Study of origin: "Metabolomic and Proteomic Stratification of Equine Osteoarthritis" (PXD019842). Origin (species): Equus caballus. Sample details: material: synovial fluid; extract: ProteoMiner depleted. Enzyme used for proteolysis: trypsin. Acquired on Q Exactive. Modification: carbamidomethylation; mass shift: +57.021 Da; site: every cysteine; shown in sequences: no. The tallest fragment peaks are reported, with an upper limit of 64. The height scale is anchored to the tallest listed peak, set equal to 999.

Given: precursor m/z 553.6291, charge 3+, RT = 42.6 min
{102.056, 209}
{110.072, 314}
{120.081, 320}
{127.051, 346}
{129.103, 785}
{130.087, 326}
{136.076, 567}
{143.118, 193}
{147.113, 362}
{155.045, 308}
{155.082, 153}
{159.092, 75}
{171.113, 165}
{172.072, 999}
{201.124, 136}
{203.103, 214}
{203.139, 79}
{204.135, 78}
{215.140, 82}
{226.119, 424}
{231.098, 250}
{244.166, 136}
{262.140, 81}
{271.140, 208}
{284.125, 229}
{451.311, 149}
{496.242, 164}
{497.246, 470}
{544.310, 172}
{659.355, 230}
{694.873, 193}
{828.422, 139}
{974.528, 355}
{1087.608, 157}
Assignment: GNVATEISIERNLDK
Probability correct: 0.99
Molecular formula: C69H119N21O26
Theoretical neutral mass: 1657.8635 Da
Backbone bonds with an ion: 7 of 14
Species: Equus caballus
Identified fragments:
- b(2), 172.072
- y(1)-18, 129.103
- y(1), 147.113
- y(8), 974.528
- y(1)-17, 130.087
- b(2)-17, 155.045
- y(11)^2, 659.355
- immonium E, 102.056
- b(3), 271.140
- y(12)^2, 694.873
- y(9)^2, 544.310
- y(9), 1087.608
- y(2), 262.140